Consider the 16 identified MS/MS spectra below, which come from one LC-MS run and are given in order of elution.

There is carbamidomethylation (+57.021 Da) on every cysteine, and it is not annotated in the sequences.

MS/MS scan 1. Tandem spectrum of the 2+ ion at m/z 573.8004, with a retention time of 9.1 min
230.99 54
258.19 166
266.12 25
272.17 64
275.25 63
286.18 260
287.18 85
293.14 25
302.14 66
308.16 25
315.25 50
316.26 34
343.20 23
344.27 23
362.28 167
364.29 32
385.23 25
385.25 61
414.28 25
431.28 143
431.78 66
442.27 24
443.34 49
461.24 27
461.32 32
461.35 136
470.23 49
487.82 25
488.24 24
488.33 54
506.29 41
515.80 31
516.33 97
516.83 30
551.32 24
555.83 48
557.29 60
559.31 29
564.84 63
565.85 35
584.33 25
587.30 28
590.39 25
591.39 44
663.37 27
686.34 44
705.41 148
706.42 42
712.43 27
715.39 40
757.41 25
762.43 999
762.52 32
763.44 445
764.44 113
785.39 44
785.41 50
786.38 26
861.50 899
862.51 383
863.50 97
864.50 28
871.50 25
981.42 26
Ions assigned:
| m/z | ion |
|---|---|
| 275.25 | y2 +KK |
| 362.28 | y3 +S |
| 461.35 | y4 +V |
| 590.39 | y5 +E |
| 705.41 | y6 +D |
| 762.43 | y7 +G |
| 861.50 | y8 +V |
| 431.28 | y8++ |
| 516.33 | y10++ +GI |
| 286.18 | b3 +DGI |
| 385.25 | b4 +V |
| 442.27 | b5 +G |
| 557.29 | b6 +D |
| 686.34 | b7 +E |
| 785.41 | b8 +V |
| 443.34 | y4-H2O |
| 258.19 | a3 |
| 414.28 | a5 |
| 757.41 | a8 |
| 706.42 | y6 isotope |
| 786.38 | b8 isotope |
| 862.51 | y8 isotope |
Leading candidate: DGIVGDEVSKK
Chance of being right: 0.99
Next best: none close
Protein match: Peroxisomal membrane protein PEX14 (PEX14, P53112)
Position in protein: 57-67
Protein's organism: Saccharomyces cerevisiae
Measured neutral mass: 1145.586 Da

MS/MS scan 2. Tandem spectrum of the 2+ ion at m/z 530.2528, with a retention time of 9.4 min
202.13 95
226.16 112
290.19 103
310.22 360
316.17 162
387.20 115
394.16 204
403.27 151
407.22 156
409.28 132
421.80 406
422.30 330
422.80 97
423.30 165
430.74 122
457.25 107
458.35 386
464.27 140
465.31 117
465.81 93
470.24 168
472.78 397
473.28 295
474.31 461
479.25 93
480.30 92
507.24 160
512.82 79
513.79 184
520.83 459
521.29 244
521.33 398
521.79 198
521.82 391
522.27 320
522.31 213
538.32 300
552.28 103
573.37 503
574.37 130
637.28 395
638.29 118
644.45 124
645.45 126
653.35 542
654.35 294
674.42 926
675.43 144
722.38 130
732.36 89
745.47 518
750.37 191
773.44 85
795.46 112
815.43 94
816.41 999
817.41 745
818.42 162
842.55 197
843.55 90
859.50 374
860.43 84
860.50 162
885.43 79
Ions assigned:
| m/z | ion |
|---|---|
| 310.22 | y2 +YK |
| 423.30 | y3 +I |
| 538.32 | y4 +D |
| 653.35 | y5 +D |
| 816.41 | y6 +Y |
| 472.78 | y7++ +K |
| 407.22 | b3 +DKY |
| 637.28 | b5 +DD |
| 750.37 | b6 +I |
| 226.16 | b2-H2O |
| 732.36 | b6-H2O |
| 722.38 | a6 |
| 885.43 | a7 |
| 521.33 | precursor-H2O++ |
| 638.29 | b5 isotope |
| 654.35 | y5 isotope |
Leading candidate: DKYDDIYK
Chance of being right: 0.99
Next best: none close
Protein match: Serine/threonine-protein kinase TOR2 (TOR2, P32600)
Position in protein: 346-353
Protein's organism: Saccharomyces cerevisiae
Measured neutral mass: 1058.491 Da

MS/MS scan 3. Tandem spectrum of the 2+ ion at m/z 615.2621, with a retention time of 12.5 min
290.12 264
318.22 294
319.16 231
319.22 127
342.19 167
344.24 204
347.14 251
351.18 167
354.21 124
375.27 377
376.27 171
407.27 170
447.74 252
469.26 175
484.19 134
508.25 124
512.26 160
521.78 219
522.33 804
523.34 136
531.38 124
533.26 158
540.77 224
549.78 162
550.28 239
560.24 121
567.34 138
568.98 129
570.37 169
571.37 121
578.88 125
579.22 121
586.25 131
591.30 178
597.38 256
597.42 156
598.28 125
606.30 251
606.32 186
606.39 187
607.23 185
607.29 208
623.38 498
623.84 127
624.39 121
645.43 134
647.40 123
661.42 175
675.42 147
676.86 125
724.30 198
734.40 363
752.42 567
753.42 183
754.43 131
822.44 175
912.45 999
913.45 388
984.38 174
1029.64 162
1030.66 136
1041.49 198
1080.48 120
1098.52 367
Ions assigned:
| m/z | ion |
|---|---|
| 375.27 | y3 +EVK |
| 522.33 | y4 +F |
| 623.38 | y5 +T |
| 752.42 | y6 +E |
| 912.45 | y7 +C |
| 1041.49 | y8 +E |
| 1098.52 | y9 +G |
| 549.78 | y9++ |
| 318.22 | b3 +MGE |
| 984.38 | b8 |
| 1080.48 | y9-H2O |
| 290.12 | a3 |
| 523.34 | y4 isotope |
| 753.42 | y6 isotope |
| 913.45 | y7 isotope |
Leading candidate: MGECETFEVK
Chance of being right: 0.99
Next best: none close
Protein match: 1-phosphatidylinositol 3-phosphate 5-kinase FAB1 (FAB1, P34756)
Position in protein: 984-993
Protein's organism: Saccharomyces cerevisiae
Measured neutral mass: 1228.510 Da

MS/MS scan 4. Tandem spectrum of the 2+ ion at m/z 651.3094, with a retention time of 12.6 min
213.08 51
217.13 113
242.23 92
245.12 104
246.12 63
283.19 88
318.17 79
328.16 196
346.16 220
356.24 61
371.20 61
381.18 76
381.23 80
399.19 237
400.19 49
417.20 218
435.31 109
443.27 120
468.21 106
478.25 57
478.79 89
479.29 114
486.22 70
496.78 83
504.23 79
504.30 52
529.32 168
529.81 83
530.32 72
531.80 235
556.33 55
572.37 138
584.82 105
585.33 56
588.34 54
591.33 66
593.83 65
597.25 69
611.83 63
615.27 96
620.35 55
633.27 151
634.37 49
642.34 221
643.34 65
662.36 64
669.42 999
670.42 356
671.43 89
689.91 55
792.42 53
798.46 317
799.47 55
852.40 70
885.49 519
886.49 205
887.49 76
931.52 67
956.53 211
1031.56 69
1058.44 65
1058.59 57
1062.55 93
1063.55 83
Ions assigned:
| m/z | ion |
|---|---|
| 435.31 | y3 +FLR |
| 572.37 | y4 +H |
| 669.42 | y5 +P |
| 798.46 | y6 +E |
| 885.49 | y7 +S |
| 443.27 | y7++ |
| 956.53 | y8 +A |
| 478.79 | y8++ |
| 529.32 | y9++ +T |
| 593.83 | y10++ +E |
| 245.12 | b2 +DE |
| 346.16 | b3 +T |
| 417.20 | b4 +A |
| 504.23 | b5 +S |
| 633.27 | b6 +E |
| 584.82 | y10-H2O++ |
| 328.16 | b3-H2O |
| 399.19 | b4-H2O |
| 486.22 | b5-H2O |
| 615.27 | b6-H2O |
| 217.13 | a2 |
| 318.17 | a3 |
| 642.34 | precursor-H2O++ |
| 634.37 | b6 isotope |
| 670.42 | y5 isotope |
| 799.47 | y6 isotope |
| 886.49 | y7 isotope |
Leading candidate: DETASEPHFLR
Chance of being right: 0.99
Next best: none close
Protein match: 3-hydroxy-3-methylglutaryl-coenzyme A reductase 2 (HMG2, P12684)
Position in protein: 389-399
Protein's organism: Saccharomyces cerevisiae
Measured neutral mass: 1300.604 Da

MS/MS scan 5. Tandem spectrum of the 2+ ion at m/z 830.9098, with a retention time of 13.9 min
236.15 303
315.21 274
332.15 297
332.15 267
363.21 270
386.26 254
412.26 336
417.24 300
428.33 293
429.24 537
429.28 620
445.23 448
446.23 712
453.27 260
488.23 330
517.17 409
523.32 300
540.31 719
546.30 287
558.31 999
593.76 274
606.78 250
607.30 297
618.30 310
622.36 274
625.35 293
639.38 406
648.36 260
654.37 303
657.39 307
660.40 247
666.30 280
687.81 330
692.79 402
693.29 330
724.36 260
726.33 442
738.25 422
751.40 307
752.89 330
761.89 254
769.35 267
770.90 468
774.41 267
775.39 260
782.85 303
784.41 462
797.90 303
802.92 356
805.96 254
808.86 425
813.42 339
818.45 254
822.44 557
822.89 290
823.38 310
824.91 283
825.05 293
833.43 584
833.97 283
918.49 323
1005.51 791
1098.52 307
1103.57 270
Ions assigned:
| m/z | ion |
|---|---|
| 1103.57 | y10 |
| 332.15 | b3 +ESD |
| 445.23 | b4 +I |
| 558.31 | b5 +I |
| 657.39 | b6 +V |
| 540.31 | b5-H2O |
| 639.38 | b6-H2O |
Leading candidate: ESDIIVSNDNLTANR
Chance of being right: 0.90
Next best: none close
Protein match: Chitin synthase 1 (CHS1, P08004)
Position in protein: 352-366
Protein's organism: Saccharomyces cerevisiae
Measured neutral mass: 1659.805 Da

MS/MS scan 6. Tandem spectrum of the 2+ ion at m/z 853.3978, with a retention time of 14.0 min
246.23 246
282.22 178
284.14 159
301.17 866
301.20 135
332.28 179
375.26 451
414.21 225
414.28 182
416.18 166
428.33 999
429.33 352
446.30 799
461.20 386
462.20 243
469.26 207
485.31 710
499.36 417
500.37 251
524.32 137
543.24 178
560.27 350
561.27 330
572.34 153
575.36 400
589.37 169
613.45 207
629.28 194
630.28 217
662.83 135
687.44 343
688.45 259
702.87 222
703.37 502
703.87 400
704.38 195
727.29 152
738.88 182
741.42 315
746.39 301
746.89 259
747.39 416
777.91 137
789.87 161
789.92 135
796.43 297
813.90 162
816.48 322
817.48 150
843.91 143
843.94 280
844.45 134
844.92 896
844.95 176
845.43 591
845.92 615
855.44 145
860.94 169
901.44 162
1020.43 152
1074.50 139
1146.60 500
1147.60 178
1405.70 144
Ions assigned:
| m/z | ion |
|---|---|
| 246.23 | y2 +VK |
| 375.26 | y3 +E |
| 446.30 | y4 +A |
| 687.44 | y6 +LQ |
| 816.48 | y7 +E |
| 1146.60 | y10 +SNE |
| 1405.70 | y12 +CV |
| 703.37 | y12++ |
| 301.17 | b2 +WN |
| 461.20 | b3 +C |
| 560.27 | b4 +V |
| 428.33 | y4-H2O |
| 284.14 | b2-NH3 |
| 543.24 | b4-NH3 |
| 629.28 | b5-H2O |
| 630.28 | b5-NH3 |
| 844.45 | precursor-H2O++ |
| 429.33 | y4-H2O isotope |
| 817.48 | y7 isotope |
| 1147.60 | y10 isotope |
Leading candidate: WNCVSNEELQAEVK
Chance of being right: 0.98
Next best: none close
Protein match: Nuclear migration protein NUM1 (NUM1, Q00402)
Position in protein: 2420-2433
Protein's organism: Saccharomyces cerevisiae
Measured neutral mass: 1704.781 Da

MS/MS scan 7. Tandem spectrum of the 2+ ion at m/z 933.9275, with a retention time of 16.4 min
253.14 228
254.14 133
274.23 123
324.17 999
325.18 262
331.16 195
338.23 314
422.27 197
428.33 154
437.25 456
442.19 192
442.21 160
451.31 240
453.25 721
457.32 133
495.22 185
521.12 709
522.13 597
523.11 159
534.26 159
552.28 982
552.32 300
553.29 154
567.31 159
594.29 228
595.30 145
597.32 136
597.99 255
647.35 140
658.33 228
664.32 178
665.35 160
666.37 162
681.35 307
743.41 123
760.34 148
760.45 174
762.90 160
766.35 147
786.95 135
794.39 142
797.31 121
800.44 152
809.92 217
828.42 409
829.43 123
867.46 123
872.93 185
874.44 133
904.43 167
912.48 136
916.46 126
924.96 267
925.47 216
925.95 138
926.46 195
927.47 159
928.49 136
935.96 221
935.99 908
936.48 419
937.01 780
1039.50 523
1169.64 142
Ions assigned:
| m/z | ion |
|---|---|
| 338.23 | y2 +YR |
| 453.25 | y3 +D |
| 681.35 | y5 +EV |
| 1039.50 | y9 |
| 253.14 | b2 +DH |
| 324.17 | b3 +A |
| 437.25 | b4 +I |
| 665.35 | b6 +DL |
| 828.42 | b7 +Y |
| 664.32 | y5-NH3 |
| 647.35 | b6-H2O |
| 800.44 | a7 |
| 534.26 | b5-H2O or y4-H2O |
| 552.28 | y4 or b5 |
| 658.33 | y11++ or b12++ |
| 867.46 | y7 or b8-H2O |
| 924.96 | precursor-H2O++ |
| 829.43 | b7 isotope |
Leading candidate: DHAIDLYGDSVEVDYR
Chance of being right: 0.99
Next best: none close
Protein match: GPI-anchor transamidase (GPI8, P49018)
Position in protein: 100-115
Protein's organism: Saccharomyces cerevisiae
Measured neutral mass: 1865.840 Da

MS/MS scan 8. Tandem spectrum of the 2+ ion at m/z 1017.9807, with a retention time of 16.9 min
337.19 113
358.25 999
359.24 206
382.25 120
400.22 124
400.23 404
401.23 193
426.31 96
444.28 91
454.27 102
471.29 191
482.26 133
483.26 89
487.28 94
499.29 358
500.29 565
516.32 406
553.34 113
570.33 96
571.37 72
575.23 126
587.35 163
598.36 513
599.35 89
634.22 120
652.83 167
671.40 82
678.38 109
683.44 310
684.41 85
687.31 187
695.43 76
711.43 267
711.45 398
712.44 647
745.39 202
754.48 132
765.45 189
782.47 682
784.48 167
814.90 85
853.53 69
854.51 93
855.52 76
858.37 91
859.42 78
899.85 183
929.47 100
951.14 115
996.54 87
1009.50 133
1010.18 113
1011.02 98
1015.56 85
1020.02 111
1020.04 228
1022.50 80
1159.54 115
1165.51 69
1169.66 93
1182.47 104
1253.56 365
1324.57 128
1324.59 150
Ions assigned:
| m/z | ion |
|---|---|
| 358.25 | y3 +PNK |
| 516.32 | y5 +GT |
| 745.39 | y7 +ND |
| 859.42 | y8 +N |
| 1022.50 | y9 +Y |
| 1182.47 | y10 +C |
| 1253.56 | y11 +A |
| 1324.59 | y12 +A |
| 400.23 | b4 |
| 499.29 | b5 +V |
| 598.36 | b6 +V |
| 711.45 | b7 +L |
| 782.47 | b8 +A |
| 853.53 | b9 +A |
| 1165.51 | y10-NH3 |
| 382.25 | b4-H2O |
| 482.26 | b5-NH3 |
| 765.45 | b8-NH3 |
| 996.54 | b10-NH3 |
| 1159.54 | b11-NH3 |
| 471.29 | a5 |
| 570.33 | a6 |
| 683.44 | a7 |
| 754.48 | a8 |
| 359.24 | y3 isotope |
| 599.35 | b6 isotope |
Leading candidate: GDNIVVLAACYNNDGTPNK
Chance of being right: 0.99
Next best: none close
Protein match: Glutamine synthetase (GLN1, P32288)
Position in protein: 89-107
Protein's organism: Saccharomyces cerevisiae
Measured neutral mass: 2033.947 Da

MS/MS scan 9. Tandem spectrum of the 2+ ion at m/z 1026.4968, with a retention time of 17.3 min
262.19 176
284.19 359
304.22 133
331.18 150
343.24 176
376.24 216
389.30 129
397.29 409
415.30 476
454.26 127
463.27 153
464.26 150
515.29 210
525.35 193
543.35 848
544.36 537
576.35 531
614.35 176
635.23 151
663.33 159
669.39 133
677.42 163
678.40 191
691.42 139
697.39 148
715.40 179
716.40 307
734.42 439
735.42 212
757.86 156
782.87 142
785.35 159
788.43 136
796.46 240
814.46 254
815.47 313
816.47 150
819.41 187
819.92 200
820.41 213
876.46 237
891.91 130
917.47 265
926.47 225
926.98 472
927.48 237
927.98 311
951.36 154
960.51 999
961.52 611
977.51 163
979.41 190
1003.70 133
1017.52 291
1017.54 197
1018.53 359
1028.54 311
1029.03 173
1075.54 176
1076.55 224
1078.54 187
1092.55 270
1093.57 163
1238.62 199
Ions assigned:
| m/z | ion |
|---|---|
| 262.19 | y2 +SR |
| 376.24 | y4 +GG |
| 463.27 | y5 +S |
| 576.35 | y6 +L |
| 677.42 | y7 +T |
| 734.42 | y8 +G |
| 960.51 | y10 +PE |
| 1075.54 | y11 +D |
| 1238.62 | y12 +Y |
| 669.39 | y13++ +V |
| 819.41 | y16++ +QGD |
| 926.47 | y18++ +TL |
| 415.30 | b4 |
| 543.35 | b5 +Q |
| 715.40 | b7 +GD |
| 814.46 | b8 +V |
| 977.51 | b9 +Y |
| 1092.55 | b10 +D |
| 716.40 | y8-H2O |
| 284.19 | b3-H2O |
| 397.29 | b4-H2O |
| 525.35 | b5-H2O |
| 697.39 | b7-H2O |
| 796.46 | b8-H2O |
| 515.29 | a5 |
| 1017.52 | precursor-H2O++ |
| 735.42 | y8 isotope |
| 961.52 | y10 isotope |
| 1093.57 | b10 isotope |
Leading candidate: SITLQGDVYDPEGTLSGGSR
Chance of being right: 0.99
Next best: none close
Protein match: Structural maintenance of chromosomes protein 2 (SMC2, P38989)
Position in protein: 651-670
Protein's organism: Saccharomyces cerevisiae
Measured neutral mass: 2050.979 Da

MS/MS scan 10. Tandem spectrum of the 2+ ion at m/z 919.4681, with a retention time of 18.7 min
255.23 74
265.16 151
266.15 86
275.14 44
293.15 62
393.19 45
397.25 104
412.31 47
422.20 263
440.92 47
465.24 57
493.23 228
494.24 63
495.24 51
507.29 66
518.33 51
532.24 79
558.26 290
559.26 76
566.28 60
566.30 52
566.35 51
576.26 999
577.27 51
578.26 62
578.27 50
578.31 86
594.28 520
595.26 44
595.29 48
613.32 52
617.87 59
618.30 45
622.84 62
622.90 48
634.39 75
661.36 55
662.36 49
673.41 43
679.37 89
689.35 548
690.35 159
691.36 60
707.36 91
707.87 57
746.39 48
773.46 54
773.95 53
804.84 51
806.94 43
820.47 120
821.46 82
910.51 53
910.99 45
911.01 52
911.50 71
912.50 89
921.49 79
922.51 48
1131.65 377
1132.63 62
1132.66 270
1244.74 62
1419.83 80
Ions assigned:
| m/z | ion |
|---|---|
| 634.39 | y5 |
| 820.47 | y6 +W |
| 1131.65 | y9 +PTL |
| 1244.74 | y10 +I |
| 622.84 | y10++ |
| 673.41 | y11++ +T |
| 773.46 | y13++ +EA |
| 293.15 | b2 +EY |
| 422.20 | b3 +E |
| 493.23 | b4 +A |
| 594.28 | b5 +T |
| 707.36 | b6 +I |
| 275.14 | b2-H2O |
| 576.26 | b5-H2O |
| 689.35 | b6-H2O |
| 265.16 | a2 |
| 465.24 | a4 |
| 566.28 | a5 |
| 679.37 | a6 |
| 910.51 | precursor-H2O++ |
| 494.24 | b4 isotope |
| 595.26 | b5 isotope |
| 690.35 | b6-H2O isotope |
| 821.46 | y6 isotope |
| 1132.63 | y9 isotope |
Leading candidate: EYEATIPTLWETTRK
Chance of being right: 0.99
Next best: none close
Protein match: Alpha-1,2 mannosyltransferase KTR1 (KTR1, P27810)
Position in protein: 230-244
Protein's organism: Saccharomyces cerevisiae
Measured neutral mass: 1836.922 Da

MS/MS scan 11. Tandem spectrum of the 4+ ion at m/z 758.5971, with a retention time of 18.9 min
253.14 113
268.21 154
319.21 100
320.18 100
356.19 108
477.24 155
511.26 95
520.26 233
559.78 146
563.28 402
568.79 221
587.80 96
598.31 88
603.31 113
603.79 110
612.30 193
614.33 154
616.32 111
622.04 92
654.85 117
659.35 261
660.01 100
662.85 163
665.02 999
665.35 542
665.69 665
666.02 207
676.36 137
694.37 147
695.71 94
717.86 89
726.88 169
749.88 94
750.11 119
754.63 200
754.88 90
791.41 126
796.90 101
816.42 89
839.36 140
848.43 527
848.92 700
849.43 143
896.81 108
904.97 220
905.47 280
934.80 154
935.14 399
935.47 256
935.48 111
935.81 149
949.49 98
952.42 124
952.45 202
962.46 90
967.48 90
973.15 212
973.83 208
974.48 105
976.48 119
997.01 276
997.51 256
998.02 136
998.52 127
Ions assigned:
| m/z | ion |
|---|---|
| 319.21 | y3 +GSR |
| 563.28 | y5 +ED |
| 676.36 | y6 +I |
| 791.41 | y13++ |
| 848.43 | y14++ +N |
| 904.97 | y15++ +L |
| 997.01 | y17++ +PS |
| 665.02 | y17+++ |
| 935.14 | y24+++ |
| 839.36 | b7 |
| 952.45 | b8 +I |
| 520.26 | b9++ +S |
| 568.79 | b10++ +P |
| 612.30 | b11++ +S |
Leading candidate: NDDELHDISPSLNEQPHWDLIEDGSR
Chance of being right: 0.99
Next best: none close
Protein match: Mannose 6-phosphate receptor-like protein 1 (MRL1, Q06815)
Position in protein: 271-296
Protein's organism: Saccharomyces cerevisiae
Measured neutral mass: 3030.359 Da

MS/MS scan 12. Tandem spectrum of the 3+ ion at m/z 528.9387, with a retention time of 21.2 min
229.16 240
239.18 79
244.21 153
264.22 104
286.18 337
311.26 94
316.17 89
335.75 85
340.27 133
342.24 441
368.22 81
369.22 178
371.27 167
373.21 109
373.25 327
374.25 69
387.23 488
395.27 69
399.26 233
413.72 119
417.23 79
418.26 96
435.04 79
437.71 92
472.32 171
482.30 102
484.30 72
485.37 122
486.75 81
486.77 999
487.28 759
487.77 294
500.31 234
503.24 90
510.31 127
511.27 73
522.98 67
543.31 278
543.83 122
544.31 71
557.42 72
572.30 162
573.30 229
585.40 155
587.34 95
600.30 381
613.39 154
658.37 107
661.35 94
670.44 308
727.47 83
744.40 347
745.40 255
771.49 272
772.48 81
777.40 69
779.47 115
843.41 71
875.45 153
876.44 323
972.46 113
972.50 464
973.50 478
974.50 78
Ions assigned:
| m/z | ion |
|---|---|
| 373.25 | y3 +PEK |
| 510.31 | y4 +H |
| 744.40 | y6 +SF |
| 875.45 | y7 +M |
| 972.50 | y8 +P |
| 486.77 | y8++ |
| 543.31 | y9++ +L |
| 600.30 | y10++ +L |
| 387.23 | b4 |
| 500.31 | b5 +L |
| 613.39 | b6 +L |
| 369.22 | b4-H2O |
| 482.30 | b5-H2O |
| 244.21 | a3 |
| 472.32 | a5 |
| 585.40 | a6 |
| 522.98 | precursor-H2O+++ |
| 374.25 | y3 isotope |
Leading candidate: TGLDLLPMSFHPEK
Chance of being right: 0.99
Next best: none close
Protein match: ER degradation-enhancing alpha-mannosidase-like protein 1 (MNL1, P38888)
Position in protein: 251-264
Protein's organism: Saccharomyces cerevisiae
Measured neutral mass: 1583.794 Da

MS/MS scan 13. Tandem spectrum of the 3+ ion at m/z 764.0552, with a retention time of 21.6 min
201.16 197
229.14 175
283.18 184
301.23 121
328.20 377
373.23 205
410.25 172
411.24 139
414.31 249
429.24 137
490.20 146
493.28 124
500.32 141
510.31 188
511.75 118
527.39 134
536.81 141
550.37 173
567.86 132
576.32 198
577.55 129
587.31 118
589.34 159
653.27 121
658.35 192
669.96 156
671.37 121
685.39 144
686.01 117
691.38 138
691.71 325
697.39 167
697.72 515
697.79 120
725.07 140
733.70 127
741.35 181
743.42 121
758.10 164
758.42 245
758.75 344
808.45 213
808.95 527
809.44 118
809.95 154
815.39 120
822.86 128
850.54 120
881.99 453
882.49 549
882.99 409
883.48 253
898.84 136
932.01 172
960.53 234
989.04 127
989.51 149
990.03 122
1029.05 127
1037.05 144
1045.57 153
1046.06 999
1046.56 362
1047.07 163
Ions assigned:
| m/z | ion |
|---|---|
| 301.23 | y3 +PGK |
| 414.31 | y4 +L |
| 527.39 | y5 +I |
| 850.54 | y8 +SHV |
| 686.01 | y12++ |
| 808.45 | y14++ +MN |
| 881.99 | y15++ +F |
| 1045.57 | y19++ |
| 697.72 | y19+++ |
| 201.16 | b2 +TV |
| 429.24 | b5 +NGG |
| 283.18 | y3-H2O |
| 658.35 | b7-NH3 |
| 510.31 | b6-H2O or y5-NH3 |
Leading candidate: TVNGGVFMNDEYLSHVILPGK
Chance of being right: 0.90
Next best: none close
Protein match: Intermembrane lipid transfer protein VPS13 (VPS13, Q07878)
Position in protein: 3042-3062
Protein's organism: Saccharomyces cerevisiae
Measured neutral mass: 2289.144 Da

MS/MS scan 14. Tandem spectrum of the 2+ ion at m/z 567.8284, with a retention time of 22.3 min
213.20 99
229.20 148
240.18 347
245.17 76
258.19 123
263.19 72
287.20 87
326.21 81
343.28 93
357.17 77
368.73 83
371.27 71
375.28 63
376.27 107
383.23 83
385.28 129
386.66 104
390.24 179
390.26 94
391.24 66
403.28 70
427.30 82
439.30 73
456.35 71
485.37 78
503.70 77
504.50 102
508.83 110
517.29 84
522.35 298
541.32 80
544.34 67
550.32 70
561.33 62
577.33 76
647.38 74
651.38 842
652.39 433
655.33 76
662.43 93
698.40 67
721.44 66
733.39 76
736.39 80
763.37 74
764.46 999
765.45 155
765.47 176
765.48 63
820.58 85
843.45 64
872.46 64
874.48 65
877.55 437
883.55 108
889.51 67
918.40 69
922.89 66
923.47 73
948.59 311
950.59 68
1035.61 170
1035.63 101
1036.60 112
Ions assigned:
| m/z | ion |
|---|---|
| 375.28 | y3 +ISR |
| 522.35 | y4 +F |
| 651.38 | y5 +E |
| 326.21 | y5++ |
| 764.46 | y6 +L |
| 877.55 | y7 +I |
| 439.30 | y7++ |
| 948.59 | y8 +A |
| 1035.61 | y9 +S |
| 258.19 | b3 +VSA |
| 371.27 | b4 +I |
| 245.17 | y2-NH3 |
| 357.17 | y3-H2O |
| 240.18 | b3-H2O |
| 343.28 | a4 |
| 456.35 | a5 |
| 652.39 | y5 isotope |
| 765.45 | y6 isotope |
Leading candidate: VSAILEFISR
Chance of being right: 0.99
Next best: none close
Protein match: Histone deacetylase complex subunit CTI6 (CTI6, Q08923)
Position in protein: 433-442
Protein's organism: Saccharomyces cerevisiae
Measured neutral mass: 1133.642 Da

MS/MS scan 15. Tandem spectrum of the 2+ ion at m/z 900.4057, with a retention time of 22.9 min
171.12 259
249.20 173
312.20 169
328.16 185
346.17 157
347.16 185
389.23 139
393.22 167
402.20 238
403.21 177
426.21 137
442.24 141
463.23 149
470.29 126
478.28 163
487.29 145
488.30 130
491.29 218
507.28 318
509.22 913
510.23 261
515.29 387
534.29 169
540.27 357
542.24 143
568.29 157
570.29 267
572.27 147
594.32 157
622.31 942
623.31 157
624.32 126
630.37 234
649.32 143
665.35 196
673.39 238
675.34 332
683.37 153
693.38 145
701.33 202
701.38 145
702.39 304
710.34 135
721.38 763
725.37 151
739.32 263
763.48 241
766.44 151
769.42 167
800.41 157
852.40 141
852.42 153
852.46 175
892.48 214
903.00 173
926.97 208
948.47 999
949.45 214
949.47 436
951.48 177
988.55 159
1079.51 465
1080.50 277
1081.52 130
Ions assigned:
| m/z | ion |
|---|---|
| 948.47 | y7 |
| 1079.51 | y8 +M |
| 540.27 | y8++ |
| 346.17 | b3 +DTE |
| 509.22 | b4 +Y |
| 622.31 | b5 +I |
| 721.38 | b6 +V |
| 852.46 | b7 +M |
| 572.27 | y4-H2O |
| 328.16 | b3-H2O |
| 491.29 | b4-H2O |
| 594.32 | a5 |
| 693.38 | a6 |
| 510.23 | b4 isotope |
| 623.31 | b5 isotope |
| 1080.50 | y8 isotope |
Leading candidate: DTEYIVMPFNNDWR
Chance of being right: 0.90
Next best: none close
Protein match: Uncharacterized protein YHR202W (YHR202W, P38887)
Position in protein: 434-447
Protein's organism: Saccharomyces cerevisiae
Measured neutral mass: 1798.797 Da

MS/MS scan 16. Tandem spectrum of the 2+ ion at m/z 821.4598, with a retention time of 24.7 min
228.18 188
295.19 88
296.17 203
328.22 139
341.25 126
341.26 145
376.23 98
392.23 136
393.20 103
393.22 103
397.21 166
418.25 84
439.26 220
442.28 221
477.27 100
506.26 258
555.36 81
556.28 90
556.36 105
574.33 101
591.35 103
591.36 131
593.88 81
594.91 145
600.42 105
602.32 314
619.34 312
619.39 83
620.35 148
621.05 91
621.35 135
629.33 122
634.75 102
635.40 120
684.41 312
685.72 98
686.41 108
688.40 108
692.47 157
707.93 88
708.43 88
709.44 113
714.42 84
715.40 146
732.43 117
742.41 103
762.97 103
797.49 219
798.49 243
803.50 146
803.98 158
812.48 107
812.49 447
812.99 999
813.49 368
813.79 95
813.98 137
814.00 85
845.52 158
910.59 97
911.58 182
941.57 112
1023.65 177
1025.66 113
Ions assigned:
| m/z | ion |
|---|---|
| 442.28 | y4 |
| 555.36 | y5 +L |
| 684.41 | y6 +E |
| 797.49 | y7 +L |
| 910.59 | y8 +L |
| 1023.65 | y9 +I |
| 593.88 | y10++ +Y |
| 707.93 | y12++ +ID |
| 228.18 | b2 +QV |
| 341.26 | b3 +I |
| 619.34 | b5 +DY |
| 732.43 | b6 +I |
| 845.52 | b7 +L |
| 439.26 | b4-NH3 |
| 602.32 | b5-NH3 |
| 714.42 | b6-H2O |
| 715.40 | b6-NH3 |
| 941.57 | b8-NH3 |
| 591.36 | a5 |
| 812.49 | precursor-H2O++ |
Leading candidate: QVIDYILLELSAHK
Chance of being right: 0.99
Next best: none close
Protein match: Target of rapamycin complex 1 subunit KOG1 (KOG1, P38873)
Position in protein: 988-1001
Protein's organism: Saccharomyces cerevisiae
Measured neutral mass: 1640.905 Da

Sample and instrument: Sample species: Saccharomyces cerevisiae. Label-free proteomics of vacuoles isolated from wild-type and vps35Δ (retromer-deficient) Saccharomyces cerevisiae BY4741 cells harvested at stationary phase. The aim is to identify retromer cargoes that accumulate on vacuoles when retromer fails and that promote vacuolar membrane curvature linked to lipid droplet degradation. Conditions of this sample: strain: BY4741; material: isolated vacuoles; genotype: vps35 deletion; time: stationary phase. Proteins were proteolysed with trypsin. Fragments were measured at unit resolution, so match them within 0.5 m/z.